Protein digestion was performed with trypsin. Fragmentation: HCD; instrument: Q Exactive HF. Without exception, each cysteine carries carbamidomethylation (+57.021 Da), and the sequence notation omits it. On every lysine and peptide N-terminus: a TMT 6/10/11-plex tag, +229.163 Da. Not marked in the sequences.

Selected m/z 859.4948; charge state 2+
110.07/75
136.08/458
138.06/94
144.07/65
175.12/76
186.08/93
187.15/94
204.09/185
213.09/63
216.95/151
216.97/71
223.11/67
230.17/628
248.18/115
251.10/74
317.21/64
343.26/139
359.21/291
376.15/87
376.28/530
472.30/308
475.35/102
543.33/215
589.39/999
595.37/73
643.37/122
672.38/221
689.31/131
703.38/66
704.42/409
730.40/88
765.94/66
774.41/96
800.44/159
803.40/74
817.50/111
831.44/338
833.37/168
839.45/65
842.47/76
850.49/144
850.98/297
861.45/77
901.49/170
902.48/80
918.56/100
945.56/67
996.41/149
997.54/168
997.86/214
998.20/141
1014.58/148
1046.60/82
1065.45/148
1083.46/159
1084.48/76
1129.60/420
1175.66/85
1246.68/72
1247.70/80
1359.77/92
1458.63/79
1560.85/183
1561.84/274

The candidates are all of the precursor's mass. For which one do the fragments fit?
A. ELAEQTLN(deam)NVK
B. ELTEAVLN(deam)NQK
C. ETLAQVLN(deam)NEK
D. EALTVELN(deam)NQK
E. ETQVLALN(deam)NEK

Option A: ELAEQTLN(deam)NVK. Match counts for b and y ions: 17 for A, 6 for B, 3 for C, 5 for D and 3 for E.

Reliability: 99%
Fragment assignments:
230.17	whole tag
359.21	b1
376.28	y1
472.30	b2
475.35	y2
543.33	b3
589.39	y3
672.38	b4
704.42	y4
800.44	b5
817.50	y5
850.49	precursor-H2O 2+
850.98	precursor-NH3 2+
901.49	b6
997.54	b7-NH3
1014.58	b7
1046.60	y7
1129.60	b8
1175.66	y8
1246.68	y9
1359.77	y10